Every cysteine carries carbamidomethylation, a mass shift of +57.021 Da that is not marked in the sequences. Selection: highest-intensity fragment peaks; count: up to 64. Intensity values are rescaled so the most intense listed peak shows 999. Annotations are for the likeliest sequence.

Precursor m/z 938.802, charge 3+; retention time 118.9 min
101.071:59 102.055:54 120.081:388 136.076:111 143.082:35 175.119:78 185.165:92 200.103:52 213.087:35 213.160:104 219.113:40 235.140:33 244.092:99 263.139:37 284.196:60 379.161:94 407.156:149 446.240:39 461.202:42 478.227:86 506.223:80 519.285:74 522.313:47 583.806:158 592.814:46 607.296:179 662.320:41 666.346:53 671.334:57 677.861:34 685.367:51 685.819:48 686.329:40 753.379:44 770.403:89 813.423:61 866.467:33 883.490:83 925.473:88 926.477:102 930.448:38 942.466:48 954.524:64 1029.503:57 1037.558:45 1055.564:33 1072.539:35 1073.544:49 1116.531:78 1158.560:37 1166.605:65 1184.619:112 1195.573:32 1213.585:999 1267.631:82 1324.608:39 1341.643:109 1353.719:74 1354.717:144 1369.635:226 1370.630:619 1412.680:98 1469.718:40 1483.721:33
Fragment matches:
mz,ion
175.119,y1+ +R
685.367,y5+
813.423,y6+ +Q
942.466,y7+ +E
1029.503,y8+ +S
1116.531,y9+ +S
1213.585,y10+ +P
607.296,y10++
1341.643,y11+ +Q
1412.680,y12+ +A
1483.721,y13+ +A
1072.539,y19++
213.160,b2+ +VL
284.196,b3+ +A
671.334,b7+
770.403,b8+ +V
883.490,b9+ +I
954.524,b10+ +A
1055.564,b11+ +T
1184.619,b12+ +E
1195.573,y10-H2O+
1324.608,y11-NH3+
662.320,y11-H2O++
753.379,b8-NH3+
866.467,b9-NH3+
1037.558,b11-H2O+
1166.605,b12-H2O+
185.165,a2+
143.082,internal AA
200.103,internal AQ
219.113,internal FA
379.161,internal QYS
101.071,Q immonium
102.055,E immonium
120.081,F immonium
136.076,Y immonium
Call: VLAANSDVIATEFAAQPSSEQYSLFR
ID confidence: 0.99
Elemental formula: C125H192N32O42
Calculated monoisotopic mass: 2813.3872 Da
Explained intensity: 58%
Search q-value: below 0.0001
Precursor neutral mass: 2813.384 Da
Looks chimeric with: GDAYVPDLDTDYLFDR (2+), giving b3+ 244.092, b4+ 407.156, b5+ 506.223, y11+ 1369.635

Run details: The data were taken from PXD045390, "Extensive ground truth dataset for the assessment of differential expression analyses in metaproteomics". Proteolysis was carried out with trypsin. The mass spectrometer used was Orbitrap Exploris 480, with HCD as the fragmentation method.